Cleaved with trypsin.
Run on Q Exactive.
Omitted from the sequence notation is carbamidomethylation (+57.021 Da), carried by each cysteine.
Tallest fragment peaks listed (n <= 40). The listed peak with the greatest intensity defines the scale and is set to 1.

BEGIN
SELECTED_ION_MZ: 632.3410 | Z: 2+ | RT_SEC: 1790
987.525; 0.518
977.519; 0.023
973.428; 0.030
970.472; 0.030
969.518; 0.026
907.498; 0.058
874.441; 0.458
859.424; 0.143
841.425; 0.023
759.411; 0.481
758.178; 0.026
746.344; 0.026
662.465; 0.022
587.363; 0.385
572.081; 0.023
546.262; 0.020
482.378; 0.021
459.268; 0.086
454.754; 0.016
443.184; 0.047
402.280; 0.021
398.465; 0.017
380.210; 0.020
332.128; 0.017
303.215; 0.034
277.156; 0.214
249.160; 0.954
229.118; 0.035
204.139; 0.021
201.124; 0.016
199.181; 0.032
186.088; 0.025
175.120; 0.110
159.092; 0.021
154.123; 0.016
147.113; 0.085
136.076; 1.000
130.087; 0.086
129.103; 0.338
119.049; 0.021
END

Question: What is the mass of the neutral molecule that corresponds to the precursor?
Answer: By the relation M = (m/z − 1.00728) × 2, M is 1262.667 Da.

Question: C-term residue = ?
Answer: K (lysine).

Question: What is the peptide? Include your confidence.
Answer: YIIDGDGQVRK 99%

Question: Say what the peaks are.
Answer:
| m/z | ion |
|---|---|
| 136.076 | immonium Y |
| 249.160 | a2 |
| 987.525 | y9 |
| 759.411 | y7 |
| 874.441 | y8 |
| 587.363 | y5 |
| 129.103 | y1-H2O |
| 277.156 | b2 |
| 130.087 | y1-NH3 |
| 147.113 | y1 |
| 229.118 | int. ID |
| 303.215 | y2 |
| 969.518 | y9-H2O |
| 186.088 | int. GQ |
| 402.280 | y3 |
| 380.210 | y7^2+ |
| 201.124 | int. ID-CO |